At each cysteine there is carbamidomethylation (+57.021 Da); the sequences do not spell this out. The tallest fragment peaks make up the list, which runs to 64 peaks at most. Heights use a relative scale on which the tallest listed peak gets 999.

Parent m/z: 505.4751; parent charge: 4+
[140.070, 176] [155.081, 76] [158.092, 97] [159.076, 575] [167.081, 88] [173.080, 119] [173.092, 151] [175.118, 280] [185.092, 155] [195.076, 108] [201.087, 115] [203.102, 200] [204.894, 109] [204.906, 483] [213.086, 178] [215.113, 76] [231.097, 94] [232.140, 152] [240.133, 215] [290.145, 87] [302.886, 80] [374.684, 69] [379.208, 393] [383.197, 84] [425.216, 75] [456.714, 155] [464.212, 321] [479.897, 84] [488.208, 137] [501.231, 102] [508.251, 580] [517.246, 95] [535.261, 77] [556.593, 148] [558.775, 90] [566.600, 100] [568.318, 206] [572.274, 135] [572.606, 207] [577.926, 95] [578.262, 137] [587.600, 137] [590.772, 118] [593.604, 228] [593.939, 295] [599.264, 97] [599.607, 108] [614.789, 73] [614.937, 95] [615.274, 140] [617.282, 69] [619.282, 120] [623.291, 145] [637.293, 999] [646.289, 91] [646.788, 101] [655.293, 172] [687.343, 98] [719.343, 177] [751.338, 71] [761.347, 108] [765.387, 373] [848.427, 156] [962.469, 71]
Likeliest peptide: SAETEKEM[+15.9949]ANM[+15.9949]KEEFGR [confident]
Theoretical neutral mass: 2017.8721 Da; Error: -0.4 ppm; Backbone bonds with an ion: 10 of 16; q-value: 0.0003; Source protein: Myosin-6 (Myh6, Q02566); Organism: Mus musculus; Precursor neutral mass: 2017.871 Da; Residues whose order the peaks leave open: S1-A2, T4-E5, K6-N10
Marked peaks: 158.092 = y1-17 | 159.076 = b2 | 175.118 = y1 | 215.113 = y2-17 | 232.140 = y2 | 374.684 = y6-17^2 | 379.208 = y3 | 383.197 = y6^2 | 456.714 = y7^2 | 488.208 = b9-18^2 | 501.231 = y12^3 | 508.251 = y4 | 577.926 = y14^3 | 578.262 = y14^3 M+1 | 619.282 = y5-18 | 637.293 = y5 | 719.343 = y12-64^2 | 751.338 = y12^2 | 765.387 = y6 | 848.427 = y7-64 | 962.469 = y8-64

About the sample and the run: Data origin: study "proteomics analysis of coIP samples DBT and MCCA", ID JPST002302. The material is from Mus musculus. Sample details: treatment: anti-MCCA antibody pull-down. Proteolytic enzyme: trypsin. Recorded with HCD fragmentation (instrument: Q Exactive).